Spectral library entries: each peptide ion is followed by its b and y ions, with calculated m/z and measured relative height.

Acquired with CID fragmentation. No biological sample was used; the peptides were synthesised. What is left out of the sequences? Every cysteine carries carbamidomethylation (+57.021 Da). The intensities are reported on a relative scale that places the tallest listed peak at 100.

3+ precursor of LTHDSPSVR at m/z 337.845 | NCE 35
326.158 <100.0> "b6²⁺"
449.723 <41.0> "y8²⁺"
229.640 <33.0> "y4²⁺"
361.219 <30.0> "y3"
458.272 <20.0> "y4"
234.116 <17.0> "b4²⁺"
277.632 <16.0> "b5²⁺"
274.187 <14.0> "y2"
554.257 <10.0> "b5"
273.156 <7.0> "y5²⁺"
399.199 <6.0> "y7²⁺"
467.225 <6.0> "b4"
545.304 <5.0> "y5"
175.119 <4.0> "y1"
369.674 <4.0> "b7²⁺"
215.139 <3.0> "b2"
352.198 <2.0> "b3"

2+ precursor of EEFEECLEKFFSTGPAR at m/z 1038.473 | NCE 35
882.447 <100.0> "y8"
1010.542 <100.0> "y9"
735.378 <85.7> "y7"
909.430 <80.5> "y15²⁺"
1139.584 <50.6> "y10"
771.375 <35.1> "y13²⁺"
588.310 <32.5> "y6"
1412.699 <32.5> "y12"
1252.668 <26.0> "y11"
1341.567 <18.2> "b10"
1066.403 <15.6> "b8"
706.853 <14.3> "y12²⁺"
937.361 <13.0> "b7"
1488.635 <13.0> "b11"
501.278 <11.7> "y5"
1541.742 <11.7> "y13"
406.161 <7.8> "b3"
824.277 <7.8> "b6"
973.951 <7.8> "y16²⁺"
400.230 <6.5> "y4"
664.246 <6.5> "b5"
835.896 <6.5> "y14²⁺"
788.337 <5.2> "b12²⁺"
838.861 <5.2> "b13²⁺"
1575.667 <5.2> "b12"
535.203 <3.9> "b4"
744.821 <3.9> "b11²⁺"
1194.498 <3.9> "b9"
1670.784 <3.9> "y14"
343.209 <2.6> "y3"
441.727 <2.6> "y8²⁺"
505.775 <2.6> "y9²⁺"
570.296 <2.6> "y10²⁺"
626.838 <2.6> "y11²⁺"
915.898 <2.6> "b15²⁺"
1676.715 <2.6> "b13"
1733.736 <2.6> "b14"
951.417 <1.3> "b16²⁺"
1901.826 <1.3> "b16"

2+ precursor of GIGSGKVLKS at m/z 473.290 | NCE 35
388.237 <100.0> "y8²⁺"
712.435 <90.0> "b8"
775.467 <89.0> "y8"
171.113 <28.0> "b2"
599.351 <21.0> "b7"
420.769 <20.0> "b9²⁺"
631.414 <20.0> "y6"
718.446 <16.0> "y7"
234.145 <15.0> "y2"
446.297 <12.0> "y4"
359.727 <10.0> "y7²⁺"
315.166 <8.0> "b4"
347.229 <8.0> "y3"
228.134 <7.0> "b3"
444.779 <5.0> "y9²⁺"
500.283 <4.0> "b6"
574.392 <4.0> "y5"
372.188 <3.0> "b5"
287.700 <2.0> "y5²⁺"
316.211 <2.0> "y6²⁺"
840.530 <2.0> "b9"
356.721 <1.0> "b8²⁺"

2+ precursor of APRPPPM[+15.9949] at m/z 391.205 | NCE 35
325.198 <100.0> "b3"
457.212 <89.0> "y4"
355.686 <85.0> "y6²⁺"
308.682 <57.0> "b6²⁺"
260.156 <49.0> "b5²⁺"
613.313 <25.0> "y5"
263.106 <24.0> "y2"
307.160 <18.0> "y5²⁺"
519.304 <12.0> "b5"
422.251 <10.0> "b4"
360.159 <8.0> "y3"
710.365 <6.0> "y6"
169.097 <4.0> "b2"
211.629 <4.0> "b4²⁺"
616.357 <3.0> "b6"
166.053 <2.0> "y1"

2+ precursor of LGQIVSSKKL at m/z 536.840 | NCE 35
480.298 <100.0> "y9²⁺"
661.424 <88.0> "y6"
562.356 <69.0> "y5"
299.171 <62.0> "b3"
471.293 <58.0> "b9²⁺"
774.508 <54.0> "y7"
813.483 <30.0> "b8"
451.787 <29.0> "y8²⁺"
412.255 <28.0> "b4"
511.324 <27.0> "b5"
281.682 <22.0> "y5²⁺"
260.197 <21.0> "y2"
475.324 <21.0> "y4"
388.292 <13.0> "y3"
959.588 <10.0> "y9"
598.356 <9.0> "b6"
685.388 <8.0> "b7"
941.578 <8.0> "b9"
171.113 <5.0> "b2"
407.245 <4.0> "b8²⁺"
902.567 <2.0> "y8"

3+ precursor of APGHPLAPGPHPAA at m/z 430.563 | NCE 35
323.669 <100.0> "y7²⁺"
646.331 <57.0> "y7"
644.352 <54.0> "b7"
322.679 <45.0> "b7²⁺"
287.161 <26.0> "b6²⁺"
609.823 <22.0> "y13²⁺"
561.296 <21.0> "y12²⁺"
359.188 <17.0> "y8²⁺"
258.145 <16.0> "y3"
573.314 <14.0> "b6"
399.716 <13.0> "b9²⁺"
516.772 <13.0> "b11²⁺"
464.256 <11.0> "y10²⁺"
717.368 <10.0> "y8"
492.257 <8.0> "y5"
549.278 <8.0> "y6"
363.178 <7.0> "b4"
371.206 <6.0> "b8²⁺"
169.097 <5.0> "b2"
600.817 <5.0> "b13²⁺"
415.730 <3.0> "y9²⁺"
927.505 <3.0> "y10"
565.299 <2.0> "b12²⁺"
395.204 <1.0> "y4"
532.785 <1.0> "y11²⁺"

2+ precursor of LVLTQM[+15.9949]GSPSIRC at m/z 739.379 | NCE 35
632.318 <100.0> "y5"
633.302 <88.0> "y11²⁺"
776.372 <31.0> "y7"
650.358 <29.0> "b12²⁺"
576.760 <28.0> "y10²⁺"
846.439 <27.0> "b8"
335.150 <24.0> "y2"
923.407 <24.0> "y8"
719.350 <17.0> "y6"
1051.466 <15.0> "y9"
702.385 <14.0> "b6"
1152.514 <13.0> "y10"
1265.598 <10.0> "y11"
1143.608 <9.0> "b11"
526.237 <6.0> "y9²⁺"
555.350 <6.0> "b5"
682.837 <6.0> "y12²⁺"
326.244 <5.0> "b3"
427.292 <4.0> "b4"
448.234 <4.0> "y3"
535.266 <4.0> "y4"
1299.709 <4.0> "b12"
213.160 <2.0> "b2"
462.207 <2.0> "y8²⁺"
759.407 <2.0> "b7"
1030.524 <2.0> "b10"
388.690 <1.0> "y7²⁺"

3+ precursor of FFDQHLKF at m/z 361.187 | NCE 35
467.743 <100.0> "y7²⁺"
394.208 <75.0> "y6²⁺"
336.695 <21.0> "y5²⁺"
410.171 <18.0> "b3"
295.144 <15.0> "b2"
166.086 <9.0> "y1"
338.148 <7.0> "b5²⁺"
294.181 <4.0> "y2"
458.737 <4.0> "b7²⁺"
394.690 <3.0> "b6²⁺"
407.265 <3.0> "y3"
544.324 <3.0> "y4"
272.666 <2.0> "y4²⁺"
538.230 <1.0> "b4"

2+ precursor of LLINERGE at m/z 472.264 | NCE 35
717.353 <100.0> "y6"
604.269 <46.0> "y5"
227.175 <41.0> "b2"
454.302 <31.0> "b4"
359.180 <24.0> "y6²⁺"
340.259 <12.0> "b3"
415.722 <9.0> "y7²⁺"
490.226 <8.0> "y4"
361.183 <7.0> "y3"
830.437 <5.0> "y7"
398.737 <4.0> "b7²⁺"
583.345 <4.0> "b5"
205.082 <3.0> "y2"
739.446 <3.0> "b6"
796.468 <2.0> "b7"
245.616 <1.0> "y4²⁺"

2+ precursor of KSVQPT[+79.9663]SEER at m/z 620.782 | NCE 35
556.735 <100.0> "y9²⁺"
520.236 <88.0> "y4"
304.162 <74.0> "y2"
798.303 <71.0> "y6"
443.261 <38.0> "b4"
701.250 <36.0> "y5"
937.403 <32.0> "b8"
1112.462 <31.0> "y9"
513.219 <27.0> "y8²⁺"
540.314 <24.0> "b5"
315.203 <21.0> "b3"
926.362 <18.0> "y7"
1025.430 <14.0> "y8"
469.205 <13.0> "b8²⁺"
1066.445 <13.0> "b9"
433.204 <12.0> "y3"
721.328 <11.0> "b6"
463.684 <8.0> "y7²⁺"
175.119 <7.0> "y1"
399.655 <7.0> "y6²⁺"
808.360 <6.0> "b7"
216.134 <5.0> "b2"
361.168 <5.0> "b6²⁺"
270.661 <4.0> "b5²⁺"
351.129 <2.0> "y5²⁺"

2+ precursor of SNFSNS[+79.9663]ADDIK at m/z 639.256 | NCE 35
929.361 <100.0> "y8"
538.718 <98.0> "y9²⁺"
349.151 <56.0> "b3"
1076.430 <56.0> "y9"
490.251 <40.0> "y4"
260.197 <37.0> "y2"
595.740 <37.0> "y10²⁺"
1018.315 <35.0> "b9"
842.329 <32.0> "y7"
202.082 <30.0> "b2"
375.224 <26.0> "y3"
728.286 <24.0> "y6"
561.288 <23.0> "y5"
1131.399 <19.0> "b10"
903.288 <16.0> "b8"
436.183 <13.0> "b4"
550.226 <12.0> "b5"
788.261 <12.0> "b7"
465.184 <8.0> "y8²⁺"
364.647 <5.0> "y6²⁺"
717.224 <5.0> "b6"
421.668 <3.0> "y7²⁺"
281.148 <2.0> "y5²⁺"

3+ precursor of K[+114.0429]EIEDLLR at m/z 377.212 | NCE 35
478.258 <100.0> "b7²⁺"
175.119 <50.0> "y1"
288.203 <30.0> "y2"
516.314 <30.0> "y4"
258.661 <26.0> "y4²⁺"
421.716 <24.0> "b6²⁺"
307.661 <22.0> "b4²⁺"
365.174 <17.0> "b5²⁺"
444.245 <14.0> "y7²⁺"
485.272 <10.0> "b3"
401.287 <9.0> "y3"
645.357 <8.0> "y5"
323.182 <7.0> "y5²⁺"
614.314 <6.0> "b4"
186.598 <5.0> "b2²⁺"
201.147 <5.0> "y3²⁺"
729.341 <5.0> "b5"
372.188 <3.0> "b2"

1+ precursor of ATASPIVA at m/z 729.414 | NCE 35
640.366 <100.0> "b7"
399.260 <48.9> "y4"
541.298 <30.0> "b6"
486.292 <10.0> "y5"
557.329 <5.6> "y6"
428.214 <2.2> "b5"
331.161 <1.1> "b4"

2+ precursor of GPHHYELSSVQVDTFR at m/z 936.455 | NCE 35
859.418 <100.0> "y14²⁺"
1443.711 <43.0> "y12"
790.889 <24.0> "y13²⁺"
1280.648 <23.0> "y11"
1580.770 <22.0> "y13"
1038.521 <20.0> "y9"
1151.605 <15.0> "y10"
951.489 <12.0> "y8"
423.235 <9.0> "y3"
765.389 <9.0> "y6"
834.389 <9.0> "b7"
1449.676 <9.0> "b13"
592.263 <8.0> "b5"
721.305 <7.0> "b6"
1107.522 <7.0> "b10"
921.421 <6.0> "b8"
538.262 <5.0> "y4"
864.457 <5.0> "y7"
1334.649 <5.0> "b12"
1008.453 <4.0> "b9"
1235.580 <4.0> "b11"
637.330 <3.0> "y5"
429.199 <2.0> "b4"
722.359 <2.0> "y12²⁺"
907.945 <2.0> "y15²⁺"
1550.723 <1.0> "b14"
1697.792 <1.0> "b15"
1717.829 <1.0> "y14"